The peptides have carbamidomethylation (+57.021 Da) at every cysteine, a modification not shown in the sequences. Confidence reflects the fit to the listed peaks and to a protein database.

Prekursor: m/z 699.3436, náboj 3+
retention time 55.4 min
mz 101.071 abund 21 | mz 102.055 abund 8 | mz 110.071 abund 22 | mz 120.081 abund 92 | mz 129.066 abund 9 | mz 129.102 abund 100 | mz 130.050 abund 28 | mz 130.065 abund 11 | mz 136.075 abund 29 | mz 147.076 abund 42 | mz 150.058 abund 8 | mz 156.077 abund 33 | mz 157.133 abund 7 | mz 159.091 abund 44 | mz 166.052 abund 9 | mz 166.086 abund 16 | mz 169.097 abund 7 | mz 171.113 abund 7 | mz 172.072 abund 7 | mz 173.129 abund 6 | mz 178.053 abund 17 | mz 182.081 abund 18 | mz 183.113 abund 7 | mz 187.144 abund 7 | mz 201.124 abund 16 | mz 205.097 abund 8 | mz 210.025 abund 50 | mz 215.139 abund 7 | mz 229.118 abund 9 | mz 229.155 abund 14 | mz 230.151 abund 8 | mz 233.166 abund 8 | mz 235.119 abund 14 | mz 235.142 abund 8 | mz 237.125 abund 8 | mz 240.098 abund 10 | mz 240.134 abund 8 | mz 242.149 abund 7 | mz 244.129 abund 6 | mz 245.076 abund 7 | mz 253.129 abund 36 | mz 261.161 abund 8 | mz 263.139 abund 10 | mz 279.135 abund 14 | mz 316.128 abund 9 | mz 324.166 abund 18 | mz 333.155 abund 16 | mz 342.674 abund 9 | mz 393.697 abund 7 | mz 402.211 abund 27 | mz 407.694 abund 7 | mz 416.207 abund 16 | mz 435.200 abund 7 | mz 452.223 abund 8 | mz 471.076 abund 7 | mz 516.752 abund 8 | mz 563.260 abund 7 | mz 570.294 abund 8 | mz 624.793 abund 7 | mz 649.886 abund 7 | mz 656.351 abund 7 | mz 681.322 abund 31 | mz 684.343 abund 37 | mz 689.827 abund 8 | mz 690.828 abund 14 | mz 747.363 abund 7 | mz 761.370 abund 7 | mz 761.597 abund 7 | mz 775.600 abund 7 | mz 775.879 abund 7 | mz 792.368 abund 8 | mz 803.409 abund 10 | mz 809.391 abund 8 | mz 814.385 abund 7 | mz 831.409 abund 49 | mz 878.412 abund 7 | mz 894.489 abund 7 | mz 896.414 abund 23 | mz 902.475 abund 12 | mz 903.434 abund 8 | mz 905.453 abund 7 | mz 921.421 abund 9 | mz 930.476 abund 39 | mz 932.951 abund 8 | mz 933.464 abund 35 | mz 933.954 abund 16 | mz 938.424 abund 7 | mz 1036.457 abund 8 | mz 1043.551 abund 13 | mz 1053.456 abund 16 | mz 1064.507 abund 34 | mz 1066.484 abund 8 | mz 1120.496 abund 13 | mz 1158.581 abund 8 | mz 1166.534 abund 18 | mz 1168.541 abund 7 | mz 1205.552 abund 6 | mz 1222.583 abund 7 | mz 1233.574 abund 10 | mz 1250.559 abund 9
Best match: IRDANNFVLDEQTQQAPH
How sure: 0.99
Chemical formula: C89H138N28O31; Precursor error: +0.3 ppm; Share of listed intensity explained: 38%; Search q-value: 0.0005; Protein match: PH-interacting protein (PHIP, Q8WWQ0); Precursor neutral mass: 2095.009 Da
What each peak is: 120.081 is immonium F, 831.409 is b7, 930.476 is b8, 684.343 is b6, 253.129 is y2, 156.077 is y1, 681.322 is y6, 110.071 is immonium H, 101.071 is immonium Q, 324.166 is y3, 1166.534 is y10, 1053.456 is y9, 416.207 is b7^2, 235.119 is y2-H2O, 1043.551 is b9, 902.475 is a8, 803.409 is a7, 342.674 is b6^2, 792.368 is y7-NH3, 570.294 is b5, 452.223 is y4, 1158.581 is b10, 102.055 is immonium E, 809.391 is y7, 938.424 is y8, 814.385 is b7-NH3, 407.694 is b7-NH3^2, 878.412 is b15-NH3^2, 563.260 is y5-NH3, 624.793 is y11-NH3^2, 435.200 is y4-NH3

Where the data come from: The sample was taken from Homo sapiens. The sample: material: prefrontal cortex, sarkosyl-insoluble filament extract; clinical group: FTLD-TDP type C; extract: sarkosyl-insoluble, chymotrypsin digest; fraction: 2. Proteins were proteolysed with chymotrypsin. Fragmentation: HCD; instrument: Q Exactive Plus.